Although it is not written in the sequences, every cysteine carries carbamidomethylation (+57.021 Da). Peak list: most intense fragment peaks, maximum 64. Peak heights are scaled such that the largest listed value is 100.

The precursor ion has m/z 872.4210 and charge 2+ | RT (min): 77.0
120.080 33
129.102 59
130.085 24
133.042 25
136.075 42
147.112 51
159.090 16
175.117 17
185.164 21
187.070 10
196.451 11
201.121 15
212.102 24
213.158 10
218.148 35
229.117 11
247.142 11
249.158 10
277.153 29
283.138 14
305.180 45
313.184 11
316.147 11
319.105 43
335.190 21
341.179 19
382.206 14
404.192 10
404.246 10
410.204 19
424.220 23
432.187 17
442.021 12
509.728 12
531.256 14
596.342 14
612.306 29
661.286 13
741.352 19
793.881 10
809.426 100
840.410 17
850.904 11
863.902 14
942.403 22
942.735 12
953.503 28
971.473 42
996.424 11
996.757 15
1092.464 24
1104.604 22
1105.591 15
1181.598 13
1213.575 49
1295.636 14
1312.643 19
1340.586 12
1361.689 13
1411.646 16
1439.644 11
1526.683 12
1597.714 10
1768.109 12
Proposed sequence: TGCLVNQPAEFTVSAK, carrying a sodium ion in place of a proton (+21.982 Da) at an undetermined site 90%
Source protein: Filamin B (FLNB, A0A671XTP3)
Species: Sparus aurata
Precursor neutral mass: 1742.827 Da
Peak assignments: 120.08 imm(F), 129.10 y1-H2O, 130.09 y1-NH3, 133.04 imm(C(cam)), 147.11 y1, 201.12 y2-NH3, 218.15 y2, 305.18 y3, 319.11 b3, 404.19 a4, 404.25 y4, 432.19 b4, 531.26 b5, 863.90 p-NH3²⁺, 971.47 y9, 1092.46 b10, 1213.58 y11, 1312.64 y12, 1340.59 b12, 1439.64 b13, 1526.68 b14, 1597.71 b15

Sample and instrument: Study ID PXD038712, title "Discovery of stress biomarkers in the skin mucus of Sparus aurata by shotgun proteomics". Source organism: Sparus aurata. The digest was prepared with trypsin. Data acquired on Q Exactive.